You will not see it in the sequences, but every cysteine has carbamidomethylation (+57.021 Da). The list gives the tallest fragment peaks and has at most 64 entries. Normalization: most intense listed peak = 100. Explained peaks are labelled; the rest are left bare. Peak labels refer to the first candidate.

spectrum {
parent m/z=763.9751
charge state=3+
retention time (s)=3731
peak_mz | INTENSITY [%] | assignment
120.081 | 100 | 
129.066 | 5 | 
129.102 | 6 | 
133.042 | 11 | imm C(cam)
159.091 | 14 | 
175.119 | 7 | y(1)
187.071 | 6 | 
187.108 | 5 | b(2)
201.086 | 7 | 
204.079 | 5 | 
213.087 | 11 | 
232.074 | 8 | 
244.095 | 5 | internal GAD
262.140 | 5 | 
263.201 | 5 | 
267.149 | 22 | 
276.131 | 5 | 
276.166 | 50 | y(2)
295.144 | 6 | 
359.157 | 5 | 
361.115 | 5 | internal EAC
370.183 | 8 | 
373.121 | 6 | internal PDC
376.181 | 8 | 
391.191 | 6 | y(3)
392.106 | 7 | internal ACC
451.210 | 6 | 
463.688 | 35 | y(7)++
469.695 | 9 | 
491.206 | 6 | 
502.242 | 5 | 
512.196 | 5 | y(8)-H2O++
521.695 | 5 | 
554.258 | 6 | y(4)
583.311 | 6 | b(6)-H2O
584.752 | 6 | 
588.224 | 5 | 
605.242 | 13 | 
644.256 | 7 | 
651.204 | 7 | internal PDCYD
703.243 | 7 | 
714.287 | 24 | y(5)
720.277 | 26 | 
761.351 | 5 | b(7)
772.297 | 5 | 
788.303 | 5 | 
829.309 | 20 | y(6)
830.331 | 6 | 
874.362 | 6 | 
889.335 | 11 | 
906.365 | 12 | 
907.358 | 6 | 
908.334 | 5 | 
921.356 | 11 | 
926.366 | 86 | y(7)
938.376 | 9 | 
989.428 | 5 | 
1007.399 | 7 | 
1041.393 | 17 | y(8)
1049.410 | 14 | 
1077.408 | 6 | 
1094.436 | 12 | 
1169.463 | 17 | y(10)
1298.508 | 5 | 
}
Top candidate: VSLTEACCAEGADPDCYDTR
Confidence in the match: very strong, 99%
PTMs: only the fixed ones
Chemical formula: C90H140N26O38S3
Monoisotopic mass: 2288.8984 Da
Bond coverage: 11 of 19
Protein's organism: Homo sapiens
Precursor neutral mass: 2288.903 Da
Peptide ends: one end was not made by the enzyme

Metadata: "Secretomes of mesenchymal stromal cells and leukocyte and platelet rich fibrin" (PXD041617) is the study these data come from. Sample species: Homo sapiens. Experimental condition: material: L-PRF conditioned medium; extract: conditioned medium, 3 kDa ultrafiltration. Protease used: trypsin. Acquired on LTQ Orbitrap Elite with HCD.